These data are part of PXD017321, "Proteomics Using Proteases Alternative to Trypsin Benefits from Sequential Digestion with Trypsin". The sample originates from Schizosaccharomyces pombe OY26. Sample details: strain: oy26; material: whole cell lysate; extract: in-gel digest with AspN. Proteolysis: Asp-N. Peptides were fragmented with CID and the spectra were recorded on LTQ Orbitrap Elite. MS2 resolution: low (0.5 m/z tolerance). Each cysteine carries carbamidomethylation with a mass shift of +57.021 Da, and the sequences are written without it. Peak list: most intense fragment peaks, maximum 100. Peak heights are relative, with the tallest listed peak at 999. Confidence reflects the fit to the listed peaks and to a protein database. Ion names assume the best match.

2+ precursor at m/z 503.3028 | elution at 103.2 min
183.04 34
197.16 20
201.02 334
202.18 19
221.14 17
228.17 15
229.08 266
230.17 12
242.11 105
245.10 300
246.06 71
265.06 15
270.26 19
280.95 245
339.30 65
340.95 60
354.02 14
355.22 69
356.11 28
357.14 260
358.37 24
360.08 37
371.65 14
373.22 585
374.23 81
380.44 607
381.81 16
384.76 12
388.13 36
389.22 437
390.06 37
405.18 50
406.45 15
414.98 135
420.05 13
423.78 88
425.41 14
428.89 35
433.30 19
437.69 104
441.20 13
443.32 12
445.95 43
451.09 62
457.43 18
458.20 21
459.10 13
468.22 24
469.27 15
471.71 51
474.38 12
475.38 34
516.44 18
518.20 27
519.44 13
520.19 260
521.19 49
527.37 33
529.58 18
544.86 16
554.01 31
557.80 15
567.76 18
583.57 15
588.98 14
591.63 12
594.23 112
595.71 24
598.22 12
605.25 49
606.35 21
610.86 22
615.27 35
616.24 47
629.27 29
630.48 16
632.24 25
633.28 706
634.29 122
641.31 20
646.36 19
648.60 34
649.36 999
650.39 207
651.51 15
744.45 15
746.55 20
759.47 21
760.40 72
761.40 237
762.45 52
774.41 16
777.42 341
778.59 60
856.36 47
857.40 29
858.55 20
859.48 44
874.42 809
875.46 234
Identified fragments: 201.02: a2+, 229.08: b2+, 245.10: y2+, 355.22: y3-H2O+, 357.14: b3+, 373.22: y3+, 374.23: y3+ isotope, 389.22: y6++, 437.69: b7++, 520.19: b4+, 521.19: b4+ isotope, 605.25: a5+, 615.27: b5-H2O+, 616.24: b5-NH3+, 633.28: b5+, 634.29: b5+ isotope, 649.36: y5+, 650.39: y5+ isotope, 759.47: y6-H2O+, 760.40: y6-NH3+, 761.40: b6+, 762.45: b6+ isotope, 777.42: y6+, 778.59: y6+ isotope, 856.36: b7-H2O+, 874.42: b7+, 875.46: b7+ isotope
Call: DLQYIKIL
Match confidence: near certain
Precursor error: +0.4 ppm
Source protein: Isoleucine--tRNA ligase, cytoplasmic (irs1, O13651)
Position in protein: 235-242
Species: Schizosaccharomyces pombe
Stretches of unproven order: D1-L2